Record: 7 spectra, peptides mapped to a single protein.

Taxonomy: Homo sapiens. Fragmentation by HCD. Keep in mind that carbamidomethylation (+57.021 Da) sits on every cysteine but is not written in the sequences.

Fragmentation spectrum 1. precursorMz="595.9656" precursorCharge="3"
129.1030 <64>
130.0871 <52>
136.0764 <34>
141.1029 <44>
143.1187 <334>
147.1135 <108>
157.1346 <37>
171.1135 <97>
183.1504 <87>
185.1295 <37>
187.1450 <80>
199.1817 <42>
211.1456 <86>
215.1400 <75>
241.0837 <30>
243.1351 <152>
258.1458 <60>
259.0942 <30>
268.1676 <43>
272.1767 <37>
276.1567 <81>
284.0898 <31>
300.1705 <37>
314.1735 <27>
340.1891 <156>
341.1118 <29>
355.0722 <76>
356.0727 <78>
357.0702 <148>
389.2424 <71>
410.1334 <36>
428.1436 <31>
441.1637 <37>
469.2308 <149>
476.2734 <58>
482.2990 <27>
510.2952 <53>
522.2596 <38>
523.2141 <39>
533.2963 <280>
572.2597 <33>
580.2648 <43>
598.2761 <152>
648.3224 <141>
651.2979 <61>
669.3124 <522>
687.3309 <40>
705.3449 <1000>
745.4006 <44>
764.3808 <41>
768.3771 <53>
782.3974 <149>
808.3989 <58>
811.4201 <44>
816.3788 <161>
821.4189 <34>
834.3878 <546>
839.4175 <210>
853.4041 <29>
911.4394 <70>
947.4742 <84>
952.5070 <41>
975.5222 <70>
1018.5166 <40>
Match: GLPLEEEALEGDGSLEK
How sure: 99%
Annotation:
mz,ion
147.1135,y1
276.1567,y2
389.2424,y3
476.2734,y4
533.2963,y5
648.3224,y6
705.3449,y7
834.3878,y8
947.4742,y9
1018.5166,y10
808.3989,y15 2+
171.1135,b2
268.1676,b3
510.2952,b5
768.3771,b7
839.4175,b8
952.5070,b9
129.1030,y1-H2O
130.0871,y1-NH3
258.1458,y2-H2O
687.3309,y7-H2O
816.3788,y8-H2O
143.1187,a2
482.2990,a5
811.4201,a8
157.1346,int. AL-CO
183.1504,int. LP-CO
185.1295,int. AL
211.1456,int. LP
215.1400,int. LE-CO
241.0837,int. EE-H2O
243.1351,int. LE
259.0942,int. EE
314.1735,int. EAL
340.1891,int. PLE
469.2308,int. PLEE
598.2761,int. PLEEE
669.3124,int. PLEEEA

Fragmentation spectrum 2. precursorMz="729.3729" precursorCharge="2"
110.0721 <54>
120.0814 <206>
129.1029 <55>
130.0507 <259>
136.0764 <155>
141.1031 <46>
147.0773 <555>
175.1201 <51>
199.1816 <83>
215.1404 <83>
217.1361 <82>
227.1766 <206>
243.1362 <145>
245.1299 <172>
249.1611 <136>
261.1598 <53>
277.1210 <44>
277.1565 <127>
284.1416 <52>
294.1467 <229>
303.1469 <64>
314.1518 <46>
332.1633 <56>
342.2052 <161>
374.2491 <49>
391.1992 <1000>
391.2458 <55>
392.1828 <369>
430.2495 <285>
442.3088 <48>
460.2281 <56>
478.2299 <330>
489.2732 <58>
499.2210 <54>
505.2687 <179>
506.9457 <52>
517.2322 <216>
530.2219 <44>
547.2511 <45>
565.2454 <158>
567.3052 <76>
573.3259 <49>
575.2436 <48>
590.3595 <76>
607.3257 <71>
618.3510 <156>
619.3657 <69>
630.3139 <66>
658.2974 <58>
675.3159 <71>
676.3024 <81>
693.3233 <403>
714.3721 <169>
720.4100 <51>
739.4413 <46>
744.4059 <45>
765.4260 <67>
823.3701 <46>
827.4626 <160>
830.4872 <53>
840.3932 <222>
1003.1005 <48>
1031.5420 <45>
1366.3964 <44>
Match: LYDLLFTNSPFQ
How sure: 99%
Annotation:
mz,ion
147.0773,y1
294.1467,y2
391.1992,y3
478.2299,y4
693.3233,y6
840.3932,y7
277.1565,b2
392.1828,b3
505.2687,b4
618.3510,b5
765.4260,b6
130.0507,y1-NH3
277.1210,y2-NH3
575.2436,y5-NH3
675.3159,y6-H2O
676.3024,y6-NH3
823.3701,y7-NH3
249.1611,a2
590.3595,a5
199.1816,int. LL-CO
217.1361,int. PF-CO
227.1766,int. LL
245.1299,int. PF
261.1598,int. LF
314.1518,int. SPF-H2O
332.1633,int. SPF
342.2052,int. DLL
489.2732,int. DLLF
120.0814,imm(F)
136.0764,imm(Y)

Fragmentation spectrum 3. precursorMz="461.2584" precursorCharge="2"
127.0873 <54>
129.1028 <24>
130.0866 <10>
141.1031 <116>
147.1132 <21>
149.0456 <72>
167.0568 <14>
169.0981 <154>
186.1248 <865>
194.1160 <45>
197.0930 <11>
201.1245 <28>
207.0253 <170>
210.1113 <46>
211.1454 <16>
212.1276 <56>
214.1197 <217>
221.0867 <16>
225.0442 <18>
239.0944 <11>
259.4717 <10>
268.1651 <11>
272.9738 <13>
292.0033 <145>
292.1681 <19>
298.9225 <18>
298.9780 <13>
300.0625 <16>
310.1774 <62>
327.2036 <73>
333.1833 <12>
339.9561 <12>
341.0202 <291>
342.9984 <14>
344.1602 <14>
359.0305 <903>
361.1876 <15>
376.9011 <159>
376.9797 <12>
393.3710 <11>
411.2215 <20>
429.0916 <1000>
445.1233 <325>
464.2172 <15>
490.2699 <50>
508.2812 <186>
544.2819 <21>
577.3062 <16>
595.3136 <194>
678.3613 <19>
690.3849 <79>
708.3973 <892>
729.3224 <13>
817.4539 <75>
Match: NVLSPTYK
How sure: 99%
Annotation:
mz,ion
147.1132,y1
310.1774,y2
411.2215,y3
508.2812,y4
595.3136,y5
708.3973,y6
214.1197,b2
327.2036,b3
129.1028,y1-H2O
130.0866,y1-NH3
292.1681,y2-H2O
490.2699,y4-H2O
577.3062,y5-H2O
690.3849,y6-H2O
197.0930,b2-NH3
186.1248,a2
201.1245,int. LS

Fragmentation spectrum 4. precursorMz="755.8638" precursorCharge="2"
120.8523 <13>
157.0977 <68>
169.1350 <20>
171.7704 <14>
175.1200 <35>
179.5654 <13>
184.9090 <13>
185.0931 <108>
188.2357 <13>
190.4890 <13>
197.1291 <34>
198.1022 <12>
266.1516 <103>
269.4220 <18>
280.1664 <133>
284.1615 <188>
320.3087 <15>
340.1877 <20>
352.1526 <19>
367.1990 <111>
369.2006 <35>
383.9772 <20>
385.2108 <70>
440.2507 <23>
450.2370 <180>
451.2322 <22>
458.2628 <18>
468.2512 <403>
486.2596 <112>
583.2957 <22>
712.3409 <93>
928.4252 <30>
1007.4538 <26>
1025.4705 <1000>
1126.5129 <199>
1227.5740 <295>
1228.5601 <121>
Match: SPVTTPTDEDVGHR
How sure: 99%
Annotation:
mz,ion
175.1200,y1
369.2006,y3
583.2957,y5
712.3409,y6
1025.4705,y9
1126.5129,y10
1227.5740,y11
185.0931,b2
284.1615,b3
385.2108,b4
486.2596,b5
928.4252,b9
1007.4538,y9-H2O
266.1516,b3-H2O
367.1990,b4-H2O
468.2512,b5-H2O
157.0977,a2
458.2628,a5
169.1350,int. PV-CO
197.1291,int. PV

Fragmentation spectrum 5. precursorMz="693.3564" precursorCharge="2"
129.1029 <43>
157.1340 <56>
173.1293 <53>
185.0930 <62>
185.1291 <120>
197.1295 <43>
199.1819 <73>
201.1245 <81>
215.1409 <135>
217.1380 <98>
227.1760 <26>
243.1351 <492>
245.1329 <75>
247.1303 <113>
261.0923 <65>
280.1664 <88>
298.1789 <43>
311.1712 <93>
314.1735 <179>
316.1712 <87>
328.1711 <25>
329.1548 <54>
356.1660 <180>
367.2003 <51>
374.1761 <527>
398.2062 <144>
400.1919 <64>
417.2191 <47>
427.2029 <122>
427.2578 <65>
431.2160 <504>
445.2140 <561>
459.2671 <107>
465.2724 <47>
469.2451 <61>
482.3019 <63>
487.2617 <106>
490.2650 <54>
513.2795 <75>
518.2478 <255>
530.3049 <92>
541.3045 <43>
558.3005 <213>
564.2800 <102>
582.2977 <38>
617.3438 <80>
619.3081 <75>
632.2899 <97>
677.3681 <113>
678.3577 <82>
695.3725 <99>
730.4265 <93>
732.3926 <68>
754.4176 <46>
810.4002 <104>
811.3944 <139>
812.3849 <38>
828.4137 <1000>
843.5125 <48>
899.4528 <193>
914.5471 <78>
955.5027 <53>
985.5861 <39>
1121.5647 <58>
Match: IEMIAPVNSPSLD
How sure: 99%
Annotation:
mz,ion
247.1303,y2
431.2160,y4
518.2478,y5
632.2899,y6
828.4137,y8
899.4528,y9
243.1351,b2
374.1761,b3
487.2617,b4
558.3005,b5
754.4176,b7
955.5027,b9
810.4002,y8-H2O
811.3944,y8-NH3
356.1660,b3-H2O
469.2451,b4-H2O
1121.5647,b11-H2O
215.1409,a2
459.2671,a4
530.3049,a5
157.1340,int. IA-CO
173.1293,int. SL-CO
185.0930,int. SP
185.1291,int. IA
197.1295,int. PV
201.1245,int. SL
217.1380,int. MI-CO
245.1329,int. MI
261.0923,int. EM
280.1664,int. PSL-H2O
298.1789,int. PSL
311.1712,int. PVN
316.1712,int. MIA
398.2062,int. PVNS
445.2140,int. EMIA

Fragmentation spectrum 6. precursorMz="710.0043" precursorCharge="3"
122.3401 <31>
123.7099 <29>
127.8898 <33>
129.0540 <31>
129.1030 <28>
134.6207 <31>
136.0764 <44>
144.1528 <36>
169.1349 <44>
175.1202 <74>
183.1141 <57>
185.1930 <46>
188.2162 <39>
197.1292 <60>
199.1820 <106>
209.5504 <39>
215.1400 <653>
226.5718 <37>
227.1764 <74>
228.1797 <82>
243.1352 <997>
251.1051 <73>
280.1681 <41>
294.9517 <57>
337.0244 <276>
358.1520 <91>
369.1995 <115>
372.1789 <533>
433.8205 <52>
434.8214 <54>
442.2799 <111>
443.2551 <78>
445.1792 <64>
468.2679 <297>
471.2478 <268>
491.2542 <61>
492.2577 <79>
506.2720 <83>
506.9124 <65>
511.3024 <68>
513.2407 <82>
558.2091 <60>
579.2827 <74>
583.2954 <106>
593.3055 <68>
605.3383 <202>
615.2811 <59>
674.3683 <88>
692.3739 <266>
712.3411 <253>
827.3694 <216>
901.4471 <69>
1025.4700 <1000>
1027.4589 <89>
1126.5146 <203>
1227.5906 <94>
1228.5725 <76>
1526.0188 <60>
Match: LEEVM[Oxidation]SPVTTPTDEDVGHR
How sure: 99%
Annotation:
mz,ion
175.1202,y1
369.1995,y3
468.2679,y4
583.2954,y5
712.3411,y6
827.3694,y7
1025.4700,y9
513.2407,y9 2+
1126.5146,y10
243.1352,b2
372.1789,b3
471.2478,b4
901.4471,b8
215.1400,a2
443.2551,a4
169.1349,int. PV-CO
197.1292,int. PV
558.2091,int. PTDED

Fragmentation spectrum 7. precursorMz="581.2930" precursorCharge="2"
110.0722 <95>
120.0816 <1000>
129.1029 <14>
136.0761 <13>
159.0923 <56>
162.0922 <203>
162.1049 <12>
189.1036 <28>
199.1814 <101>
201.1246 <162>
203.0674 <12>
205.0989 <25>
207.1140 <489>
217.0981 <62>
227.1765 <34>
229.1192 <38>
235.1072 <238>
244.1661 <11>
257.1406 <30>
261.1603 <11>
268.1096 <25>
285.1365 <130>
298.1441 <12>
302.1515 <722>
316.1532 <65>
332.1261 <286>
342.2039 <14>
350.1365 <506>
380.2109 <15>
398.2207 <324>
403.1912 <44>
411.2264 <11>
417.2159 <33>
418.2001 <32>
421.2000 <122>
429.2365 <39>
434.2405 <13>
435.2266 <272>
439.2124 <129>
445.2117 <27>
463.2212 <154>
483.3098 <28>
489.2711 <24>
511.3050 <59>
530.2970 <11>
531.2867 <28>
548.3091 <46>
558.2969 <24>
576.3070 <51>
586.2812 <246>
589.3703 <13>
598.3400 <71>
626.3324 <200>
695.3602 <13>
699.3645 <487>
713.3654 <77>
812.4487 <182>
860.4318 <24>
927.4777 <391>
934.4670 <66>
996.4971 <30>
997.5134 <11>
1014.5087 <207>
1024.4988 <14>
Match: FSDIIFHPW
How sure: 99%
Annotation:
mz,ion
205.0989,y1
302.1515,y2
439.2124,y3
586.2812,y4
699.3645,y5
812.4487,y6
927.4777,y7
1014.5087,y8
235.1072,b2
350.1365,b3
463.2212,b4
576.3070,b5
860.4318,b7
421.2000,y3-H2O
996.4971,y8-H2O
217.0981,b2-H2O
332.1261,b3-H2O
445.2117,b4-H2O
558.2969,b5-H2O
207.1140,a2
435.2266,a4
548.3091,a5
199.1814,int. II-CO
201.1246,int. DI-CO
203.0674,int. SD
227.1765,int. II
229.1192,int. DI
257.1406,int. FH-CO
261.1603,int. IF
285.1365,int. FH
316.1532,int. SDI
342.2039,int. DII
398.2207,int. IFH
429.2365,int. SDII
489.2711,int. DIIF
511.3050,int. IIFH
110.0722,imm(H)
120.0816,imm(F)
159.0923,imm(W)

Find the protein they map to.
Protein Aster-B (GRAMD1B, Q3KR37).

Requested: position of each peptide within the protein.
NVLSPTYK (85-92), GLPLEEEALEGDGSLEK (301-317), IEMIAPVNSPSLD (329-341), LYDLLFTNSPFQ (388-399), FSDIIFHPW (408-416), LEEVMSPVTTPTDEDVGHR (576-594), SPVTTPTDEDVGHR (581-594).

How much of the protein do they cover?
Coverage by residue: 78 of 738 (11%).